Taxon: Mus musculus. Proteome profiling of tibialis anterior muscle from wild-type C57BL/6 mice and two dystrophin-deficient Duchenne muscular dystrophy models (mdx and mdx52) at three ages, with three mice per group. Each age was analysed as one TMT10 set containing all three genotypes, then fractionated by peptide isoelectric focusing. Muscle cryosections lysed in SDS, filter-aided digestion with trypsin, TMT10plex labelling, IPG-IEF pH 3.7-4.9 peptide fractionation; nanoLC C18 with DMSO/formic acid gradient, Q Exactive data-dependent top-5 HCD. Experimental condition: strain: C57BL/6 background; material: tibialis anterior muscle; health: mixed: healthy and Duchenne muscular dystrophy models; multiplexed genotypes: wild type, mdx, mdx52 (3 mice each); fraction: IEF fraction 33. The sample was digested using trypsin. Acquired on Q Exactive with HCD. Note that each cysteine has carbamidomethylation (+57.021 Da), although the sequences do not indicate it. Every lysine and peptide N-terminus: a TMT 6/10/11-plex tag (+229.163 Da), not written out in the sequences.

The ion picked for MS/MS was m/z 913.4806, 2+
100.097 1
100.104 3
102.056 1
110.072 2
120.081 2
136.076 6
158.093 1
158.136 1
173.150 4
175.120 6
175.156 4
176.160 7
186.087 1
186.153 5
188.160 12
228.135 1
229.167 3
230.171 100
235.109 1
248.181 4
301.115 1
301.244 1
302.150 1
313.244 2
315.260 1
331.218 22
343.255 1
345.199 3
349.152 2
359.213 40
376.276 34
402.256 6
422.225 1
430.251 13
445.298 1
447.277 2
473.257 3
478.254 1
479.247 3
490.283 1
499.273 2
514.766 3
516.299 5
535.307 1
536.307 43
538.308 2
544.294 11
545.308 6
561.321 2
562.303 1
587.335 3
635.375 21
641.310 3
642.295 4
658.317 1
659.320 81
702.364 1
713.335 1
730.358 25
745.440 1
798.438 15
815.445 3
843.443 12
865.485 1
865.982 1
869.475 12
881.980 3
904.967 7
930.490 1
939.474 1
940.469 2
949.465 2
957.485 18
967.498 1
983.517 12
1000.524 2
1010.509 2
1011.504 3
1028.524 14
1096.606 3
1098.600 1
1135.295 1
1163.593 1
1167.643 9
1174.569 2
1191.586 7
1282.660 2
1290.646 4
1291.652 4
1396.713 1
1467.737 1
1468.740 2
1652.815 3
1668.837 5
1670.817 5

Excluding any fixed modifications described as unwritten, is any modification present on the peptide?
No, nothing to report.

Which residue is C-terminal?
Lysine (K).

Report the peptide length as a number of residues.
Length: 12 residues.

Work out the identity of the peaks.
376.276 [y1 +K], 536.307 [y2 +C], 635.375 [y3 +V], 798.438 [y4 +Y], 869.475 [y5 +A], 983.517 [y6 +N], 1096.606 [y7 +L], 1167.643 [y8 +A], 1282.660 [y9 +D], 1396.713 [y10 +N], 1467.737 [y11 +A], 359.213 [b1 +E], 430.251 [b2 +A], 544.294 [b3 +N], 659.320 [b4 +D], 730.358 [b5 +A], 843.443 [b6 +L], 957.485 [b7 +N], 1028.524 [b8 +A], 1191.586 [b9 +Y], 1290.646 [b10 +V], 641.310 [b4-18], 642.295 [b4-17], 713.335 [b5-17], 939.474 [b7-18], 1010.509 [b8-18], 1011.504 [b8-17], 1174.569 [b9-17], 331.218 [a1], 402.256 [a2], 516.299 [a3], 702.364 [a5], 815.445 [a6], 1000.524 [a8], 1163.593 [a9], 904.967 [prec-17^2+], 158.093 [internal AN-28], 186.087 [internal AN], 228.135 [internal LN], 235.109 [internal AY], 301.115 [internal AND], 349.152 [internal NAY], 102.056 [imm(E)], 136.076 [imm(Y)], 230.171 [intact tag], 1291.652 [b10 isotope], 1468.740 [y11 isotope]

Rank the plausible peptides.
  EANDALNAYVCK (0.99)

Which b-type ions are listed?
b1, b2, b3, b4, b5, b6, b7, b8, b9 and b10.

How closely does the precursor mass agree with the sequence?
A theoretical m/z of 913.4796 puts the error at +1.1 ppm.

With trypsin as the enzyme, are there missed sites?
Missed sites: 0.